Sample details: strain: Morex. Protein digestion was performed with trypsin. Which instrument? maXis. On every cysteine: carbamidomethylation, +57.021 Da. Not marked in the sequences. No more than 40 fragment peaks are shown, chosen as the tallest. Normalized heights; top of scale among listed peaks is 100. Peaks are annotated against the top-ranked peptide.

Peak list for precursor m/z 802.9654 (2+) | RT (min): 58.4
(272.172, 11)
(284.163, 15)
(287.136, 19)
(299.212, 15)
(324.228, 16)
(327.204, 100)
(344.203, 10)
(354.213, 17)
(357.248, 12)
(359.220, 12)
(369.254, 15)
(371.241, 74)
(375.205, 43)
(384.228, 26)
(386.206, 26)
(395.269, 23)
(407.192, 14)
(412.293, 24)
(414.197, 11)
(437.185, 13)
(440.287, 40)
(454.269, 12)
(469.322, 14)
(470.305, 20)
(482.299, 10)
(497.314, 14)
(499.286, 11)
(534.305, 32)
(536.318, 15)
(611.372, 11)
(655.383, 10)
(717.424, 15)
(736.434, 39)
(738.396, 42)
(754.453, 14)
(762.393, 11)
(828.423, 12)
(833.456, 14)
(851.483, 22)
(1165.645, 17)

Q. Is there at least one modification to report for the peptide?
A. No, none.

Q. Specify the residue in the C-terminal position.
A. R = arginine.

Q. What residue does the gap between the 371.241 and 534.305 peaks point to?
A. The gap equals 163.064 and corresponds to tyrosine (Y), which has a residue mass of 163.063.

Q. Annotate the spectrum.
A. 371.241: y3 +PVR; 534.305: y4 +Y; 738.396: y6 +GF; 851.483: y7 +L; 1165.645: y11; 327.204: b4; 440.287: b5 +L; 497.314: b6 +G; 655.383: b8 +GT; 754.453: b9 +V; 354.213: y3-NH3; 536.318: b7-H2O; 736.434: b9-H2O; 299.212: a4; 412.293: a5; 369.254: internal ALAL

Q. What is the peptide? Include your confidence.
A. AALALGGTVLGFYPVR
Probability: 0.99

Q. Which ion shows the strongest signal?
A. The ion at m/z 327.204 is b4, corresponding to the first 4 residues (AALA), charge 1+.

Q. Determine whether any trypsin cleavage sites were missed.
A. It has none.

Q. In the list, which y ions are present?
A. y3, y4, y6, y7 and y11.

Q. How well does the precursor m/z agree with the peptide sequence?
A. The calculated m/z is 802.9616, so the error is +4.8 ppm.